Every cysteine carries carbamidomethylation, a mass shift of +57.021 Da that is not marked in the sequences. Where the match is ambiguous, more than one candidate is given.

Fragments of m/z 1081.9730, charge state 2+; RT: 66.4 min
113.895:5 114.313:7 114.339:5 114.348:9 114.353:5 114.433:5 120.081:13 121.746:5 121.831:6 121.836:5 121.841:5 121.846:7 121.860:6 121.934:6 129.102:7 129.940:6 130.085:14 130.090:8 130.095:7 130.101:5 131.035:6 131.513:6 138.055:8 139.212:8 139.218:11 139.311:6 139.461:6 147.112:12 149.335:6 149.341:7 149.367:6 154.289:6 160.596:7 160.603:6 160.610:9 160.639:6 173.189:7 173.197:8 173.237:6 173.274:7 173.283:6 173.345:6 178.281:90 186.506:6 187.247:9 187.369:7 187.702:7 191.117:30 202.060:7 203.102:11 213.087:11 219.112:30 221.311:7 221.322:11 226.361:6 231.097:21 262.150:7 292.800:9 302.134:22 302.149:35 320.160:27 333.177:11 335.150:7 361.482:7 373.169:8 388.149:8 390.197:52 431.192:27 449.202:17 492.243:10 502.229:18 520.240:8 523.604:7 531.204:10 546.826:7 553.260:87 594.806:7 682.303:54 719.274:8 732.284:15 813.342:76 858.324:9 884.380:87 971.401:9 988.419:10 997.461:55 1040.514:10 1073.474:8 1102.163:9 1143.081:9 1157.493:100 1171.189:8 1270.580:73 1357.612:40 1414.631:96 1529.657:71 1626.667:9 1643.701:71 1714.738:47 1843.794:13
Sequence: AFTEANDGSLCLAMEYGGEK
Confidence: confident, 99%
Modifications: only the fixed ones
Theoretical neutral mass: 2161.9296 Da
Bonds covered: 17 of 19
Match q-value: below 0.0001
Protein match: Lymphokine-activated killer T-cell-originated protein kinase (PBK, Q96KB5)
Position in protein: 102-121
Protein's organism: Homo sapiens
Measured neutral mass: 2161.931 Da
Order not fixed by the main ion series: A1-F2, G18-E19
Matched peaks:
  147.112 y1
  333.177 y3
  390.197 y4
  553.260 y5
  682.303 y6
  813.342 y7
  884.380 y8
  997.461 y9
  1157.493 y10
  1270.580 y11
  1357.612 y12
  1414.631 y13
  1529.657 y14
  1643.701 y15
  1714.738 y16
  1843.794 y17
  219.112 b2
  320.160 b3
  449.202 b4
  520.240 b5
  129.102 y1-H2O
  130.085 y1-NH3
  373.169 y4-NH3
  1626.667 y15-NH3
  302.149 b3-H2O
  431.192 b4-H2O
  502.229 b5-H2O
  732.284 b7-NH3
  191.117 a2
  492.243 a5
  203.102 int TE-CO
  213.087 int TE-H2O
  231.097 int TE
  302.134 int TEA
  120.081 imm. F

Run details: Sample: Homo sapiens. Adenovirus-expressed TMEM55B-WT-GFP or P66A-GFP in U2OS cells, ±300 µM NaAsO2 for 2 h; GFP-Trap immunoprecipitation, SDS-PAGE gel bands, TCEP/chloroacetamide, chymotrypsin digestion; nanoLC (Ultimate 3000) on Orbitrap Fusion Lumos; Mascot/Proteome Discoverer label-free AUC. Measured on Orbitrap Fusion Lumos (HCD).